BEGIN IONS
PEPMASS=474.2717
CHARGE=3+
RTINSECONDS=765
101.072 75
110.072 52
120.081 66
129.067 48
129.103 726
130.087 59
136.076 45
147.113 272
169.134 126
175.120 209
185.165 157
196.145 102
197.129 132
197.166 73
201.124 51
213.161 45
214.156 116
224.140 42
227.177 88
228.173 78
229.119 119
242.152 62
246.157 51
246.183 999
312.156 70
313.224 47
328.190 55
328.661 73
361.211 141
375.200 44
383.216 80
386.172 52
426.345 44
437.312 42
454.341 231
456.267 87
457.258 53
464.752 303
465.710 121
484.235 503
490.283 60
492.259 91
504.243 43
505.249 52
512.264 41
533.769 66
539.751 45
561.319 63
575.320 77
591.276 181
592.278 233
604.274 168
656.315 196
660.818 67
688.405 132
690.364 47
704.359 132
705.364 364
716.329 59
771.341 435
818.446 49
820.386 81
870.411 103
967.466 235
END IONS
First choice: KILVPVDGSEHAR
Estimated confidence: 99%
Other candidates: -
Calculated monoisotopic mass: 1419.7834 Da | Error: +6.9 ppm | Intensity explained: 30% | Cleavages seen: 9 of 12 | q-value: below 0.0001 | Residues whose order the peaks leave open: K1-L3, G8-S9
Annotation:
110.072	Imm-H
169.134	b3-H2O^2+
175.120	y1
246.157	y2
312.156	int PVD
328.661	y6^2+
383.216	y3
386.172	y7^2+
426.345	a4
437.312	b4-NH3
454.341	b4
484.235	y9^2+
512.264	y4
533.769	y10^2+
656.315	y6
771.341	y7
870.411	y8
967.466	y9
Looks chimeric with: QILSEEAR/2 at m/z 473.26, with b2 242.152, y3 375.200, y4 504.243, y5 591.276, y6 704.359

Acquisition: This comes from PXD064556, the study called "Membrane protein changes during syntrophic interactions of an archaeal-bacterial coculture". The study covers Nitratidesulfovibrio vulgaris str. Hildenborough and Methanococcus maripaludis S2. The proteins underwent trypsin digestion. The spectra come from Orbitrap Exploris 480, and fragmentation was by HCD.